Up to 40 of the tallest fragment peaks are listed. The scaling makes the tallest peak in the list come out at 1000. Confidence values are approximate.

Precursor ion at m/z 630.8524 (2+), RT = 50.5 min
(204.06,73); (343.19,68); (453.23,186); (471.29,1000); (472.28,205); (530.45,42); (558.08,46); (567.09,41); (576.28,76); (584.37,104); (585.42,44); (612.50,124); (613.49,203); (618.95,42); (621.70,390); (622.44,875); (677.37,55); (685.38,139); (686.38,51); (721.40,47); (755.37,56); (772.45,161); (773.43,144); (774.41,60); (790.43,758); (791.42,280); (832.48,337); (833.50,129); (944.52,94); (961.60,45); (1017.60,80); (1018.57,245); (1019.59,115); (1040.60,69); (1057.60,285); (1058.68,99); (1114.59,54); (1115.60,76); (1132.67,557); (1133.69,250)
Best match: KNGEFTIPGLGK
Match confidence: toss-up, 50%
Other candidates: KNGEFTIPGIGK (toss-up, 50%)
Measured neutral mass: 1259.690 Da
Identified fragments, assuming the first: y2 204.06 | y7^2+ 343.19 | y5-H2O 453.23 | y5 471.29 | y5 13C 472.28 | y11^2+ 567.09 | b5 576.28 | y6 584.37 | y6 13C 585.42 | p-H2O^2+ 621.70 | b6 677.37 | y7 685.38 | y7 13C 686.38 | b7-H2O 772.45 | b7 790.43 | b7 13C 791.42 | y8 832.48 | y8 13C 833.50 | b9 944.52 | y9 961.60 | y10 1018.57 | y10 13C 1019.59 | b10-NH3 1040.60 | b10 1057.60 | b10 13C 1058.68 | y11-NH3 1115.60 | y11 1132.67 | y11 13C 1133.69

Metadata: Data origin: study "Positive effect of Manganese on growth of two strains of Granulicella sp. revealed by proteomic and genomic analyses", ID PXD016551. The biological material was derived from Granulicella sp. Experimental condition: strain: 5B5; genome: CP046444; material: cells (cytosolic protein extract); time: day 4 of growth; medium: PSYL5 medium. Peptides were produced with trypsin as the protease. MS instrument: LTQ Orbitrap Velos | fragmentation: CID. Fragment masses are of low resolution, good to about 0.5 m/z.